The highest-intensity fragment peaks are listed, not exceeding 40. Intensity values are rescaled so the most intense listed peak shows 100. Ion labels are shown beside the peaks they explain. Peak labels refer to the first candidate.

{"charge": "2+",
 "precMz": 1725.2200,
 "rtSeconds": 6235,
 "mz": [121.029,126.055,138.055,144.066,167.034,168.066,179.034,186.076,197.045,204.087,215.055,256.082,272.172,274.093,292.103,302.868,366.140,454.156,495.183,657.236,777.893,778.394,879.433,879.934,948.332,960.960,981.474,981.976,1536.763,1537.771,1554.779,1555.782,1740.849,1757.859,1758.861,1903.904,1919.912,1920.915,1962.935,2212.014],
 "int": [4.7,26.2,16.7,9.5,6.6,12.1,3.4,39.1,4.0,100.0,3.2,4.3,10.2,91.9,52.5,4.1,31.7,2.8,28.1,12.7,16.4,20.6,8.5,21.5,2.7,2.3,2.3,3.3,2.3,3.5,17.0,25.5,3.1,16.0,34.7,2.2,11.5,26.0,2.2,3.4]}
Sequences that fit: unidentified
Precursor neutral mass: 3448.425 Da

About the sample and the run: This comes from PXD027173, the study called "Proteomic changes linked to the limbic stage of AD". Species of origin: Homo sapiens. Sample details: material: brain tissue, entorhinal cortex; clinical group: Alzheimer's disease (Braak stage III-IV); extract: Fe(III)-IMAC phosphopeptide enrichment. Proteins were proteolysed with trypsin. Measured on Q Exactive HF (HCD).